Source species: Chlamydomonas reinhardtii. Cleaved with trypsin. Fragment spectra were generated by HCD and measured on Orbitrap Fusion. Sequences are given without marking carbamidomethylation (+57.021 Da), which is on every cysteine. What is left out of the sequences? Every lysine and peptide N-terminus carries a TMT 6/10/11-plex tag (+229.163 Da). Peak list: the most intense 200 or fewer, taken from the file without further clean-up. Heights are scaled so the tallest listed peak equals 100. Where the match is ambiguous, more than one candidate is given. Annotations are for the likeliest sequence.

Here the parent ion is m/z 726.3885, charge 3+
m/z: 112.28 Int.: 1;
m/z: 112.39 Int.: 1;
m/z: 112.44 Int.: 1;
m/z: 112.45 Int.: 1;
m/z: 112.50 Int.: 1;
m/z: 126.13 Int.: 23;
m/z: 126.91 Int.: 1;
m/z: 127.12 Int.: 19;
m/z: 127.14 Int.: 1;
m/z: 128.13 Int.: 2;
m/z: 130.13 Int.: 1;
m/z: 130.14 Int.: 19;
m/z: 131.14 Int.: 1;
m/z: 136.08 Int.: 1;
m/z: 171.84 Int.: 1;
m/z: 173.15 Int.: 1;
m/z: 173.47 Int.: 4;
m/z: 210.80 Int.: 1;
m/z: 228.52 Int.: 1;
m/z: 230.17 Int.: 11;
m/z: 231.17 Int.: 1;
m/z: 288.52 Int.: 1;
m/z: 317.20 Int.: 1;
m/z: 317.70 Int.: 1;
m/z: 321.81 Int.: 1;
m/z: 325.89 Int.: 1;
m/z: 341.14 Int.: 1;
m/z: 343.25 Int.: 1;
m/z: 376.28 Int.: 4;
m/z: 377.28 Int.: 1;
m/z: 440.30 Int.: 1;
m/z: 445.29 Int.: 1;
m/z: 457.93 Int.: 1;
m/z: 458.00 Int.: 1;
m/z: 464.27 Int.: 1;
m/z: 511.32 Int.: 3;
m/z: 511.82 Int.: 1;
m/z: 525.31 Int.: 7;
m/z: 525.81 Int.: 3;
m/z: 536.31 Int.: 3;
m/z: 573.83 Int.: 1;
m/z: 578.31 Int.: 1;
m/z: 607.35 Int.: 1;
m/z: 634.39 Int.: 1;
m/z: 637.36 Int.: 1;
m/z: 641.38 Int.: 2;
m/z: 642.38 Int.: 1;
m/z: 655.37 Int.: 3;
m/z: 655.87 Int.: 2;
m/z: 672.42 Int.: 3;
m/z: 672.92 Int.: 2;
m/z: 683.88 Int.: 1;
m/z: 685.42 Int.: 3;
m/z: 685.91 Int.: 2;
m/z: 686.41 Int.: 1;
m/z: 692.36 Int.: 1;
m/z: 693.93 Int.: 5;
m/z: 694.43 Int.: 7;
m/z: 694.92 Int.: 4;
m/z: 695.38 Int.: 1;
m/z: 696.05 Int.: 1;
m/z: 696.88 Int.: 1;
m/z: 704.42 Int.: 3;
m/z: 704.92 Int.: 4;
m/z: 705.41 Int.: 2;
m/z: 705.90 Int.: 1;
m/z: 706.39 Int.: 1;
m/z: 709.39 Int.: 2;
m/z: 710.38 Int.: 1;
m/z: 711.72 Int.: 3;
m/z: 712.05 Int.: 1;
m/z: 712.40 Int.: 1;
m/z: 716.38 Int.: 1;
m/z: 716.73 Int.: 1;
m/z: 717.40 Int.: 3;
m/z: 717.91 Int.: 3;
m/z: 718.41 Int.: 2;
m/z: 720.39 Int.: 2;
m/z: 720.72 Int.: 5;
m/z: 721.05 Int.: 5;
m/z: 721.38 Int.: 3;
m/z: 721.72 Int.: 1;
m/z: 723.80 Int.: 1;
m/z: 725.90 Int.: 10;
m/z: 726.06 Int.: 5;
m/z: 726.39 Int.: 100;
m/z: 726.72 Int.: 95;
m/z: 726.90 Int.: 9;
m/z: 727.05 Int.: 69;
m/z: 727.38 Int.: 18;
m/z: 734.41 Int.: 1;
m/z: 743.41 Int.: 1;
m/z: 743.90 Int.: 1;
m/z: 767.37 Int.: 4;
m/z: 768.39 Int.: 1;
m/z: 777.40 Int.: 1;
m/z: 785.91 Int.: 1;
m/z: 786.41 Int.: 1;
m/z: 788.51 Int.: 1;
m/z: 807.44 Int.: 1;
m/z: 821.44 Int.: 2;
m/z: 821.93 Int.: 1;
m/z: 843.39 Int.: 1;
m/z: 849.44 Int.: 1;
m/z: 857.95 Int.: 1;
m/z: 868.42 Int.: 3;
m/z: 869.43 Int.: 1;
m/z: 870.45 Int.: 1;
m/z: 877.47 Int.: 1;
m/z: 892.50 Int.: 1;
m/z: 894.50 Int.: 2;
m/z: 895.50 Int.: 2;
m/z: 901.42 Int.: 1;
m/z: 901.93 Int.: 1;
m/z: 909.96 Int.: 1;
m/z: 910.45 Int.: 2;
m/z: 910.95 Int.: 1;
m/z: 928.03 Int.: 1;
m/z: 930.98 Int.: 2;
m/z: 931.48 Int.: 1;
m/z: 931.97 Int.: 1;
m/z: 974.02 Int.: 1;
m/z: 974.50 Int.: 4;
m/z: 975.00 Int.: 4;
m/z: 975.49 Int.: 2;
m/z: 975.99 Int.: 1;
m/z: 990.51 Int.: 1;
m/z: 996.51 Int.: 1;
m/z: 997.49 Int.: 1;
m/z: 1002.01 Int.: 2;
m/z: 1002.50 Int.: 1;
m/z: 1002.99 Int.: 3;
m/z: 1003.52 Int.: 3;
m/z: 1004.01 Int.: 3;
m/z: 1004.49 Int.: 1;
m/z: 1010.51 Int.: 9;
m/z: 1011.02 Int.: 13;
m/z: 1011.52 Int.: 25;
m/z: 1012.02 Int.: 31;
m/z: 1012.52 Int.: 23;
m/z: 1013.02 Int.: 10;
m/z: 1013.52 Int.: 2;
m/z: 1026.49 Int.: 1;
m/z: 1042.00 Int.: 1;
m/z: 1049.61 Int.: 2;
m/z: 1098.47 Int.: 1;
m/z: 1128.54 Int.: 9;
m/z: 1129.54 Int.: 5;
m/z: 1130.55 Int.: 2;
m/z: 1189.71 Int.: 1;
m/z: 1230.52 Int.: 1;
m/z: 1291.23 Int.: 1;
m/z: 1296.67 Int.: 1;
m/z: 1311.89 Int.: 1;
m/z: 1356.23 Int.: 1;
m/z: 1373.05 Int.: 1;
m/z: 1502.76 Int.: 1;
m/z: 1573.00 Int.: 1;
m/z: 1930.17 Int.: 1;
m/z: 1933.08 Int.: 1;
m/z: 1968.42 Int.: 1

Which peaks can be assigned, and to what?
y_1 +K at 376.28; y_2 +C at 536.31; y_3 +A at 607.35; y_4 +C at 767.37; y_5 +T at 868.42; y_7 +PY at 1128.54; y_8(2+) +K at 743.41; y_11(2+) +FNN at 930.98; b_1 +S at 317.20; b_2 +F at 464.27; b_3 +N at 578.31; b_4 +N at 692.36; b_5 +K at 1049.61; b_5(2+) at 525.31; b_6(2+) +P at 573.83; b_7(2+) +Y at 655.37; b_8(2+) +T at 705.90; b_9(2+) +C at 785.91; b_10(2+) +A at 821.44; y_8-H2O(2+) at 734.41; b_8-H2O(2+) at 696.88; b_9-NH3(2+) at 777.40; precursor-H2O(3+) at 720.39; precursor-NH3(3+) at 720.72; precursor(3+) at 726.39; imm(Y) at 136.08; tag ion at 230.17; reporter at 126.13; reporter at 127.12; reporter at 127.14; reporter at 128.13; reporter at 130.13; reporter at 130.14; reporter at 131.14; tag ion+i at 231.17; y_1+i at 377.28; b_5(2+)+i at 525.81; b_7(2+)+i at 655.87; b_8(2+)+i at 706.39; precursor-NH3(3+)+i at 721.05; precursor-NH3(3+)+2i at 721.38; precursor(3+)+i at 726.72; precursor(3+)+2i at 727.05; y_8(2+)+i at 743.90; b_9(2+)+i at 786.41; y_5+i at 869.43; y_11(2+)+i at 931.48; y_7+i at 1129.54; y_7+2i at 1130.55

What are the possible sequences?
SFNNKPYTCACK
Match confidence: secure
Next best: none

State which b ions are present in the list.
b1, b2, b3, b4, b5, b6, b7, b8, b9 and b10.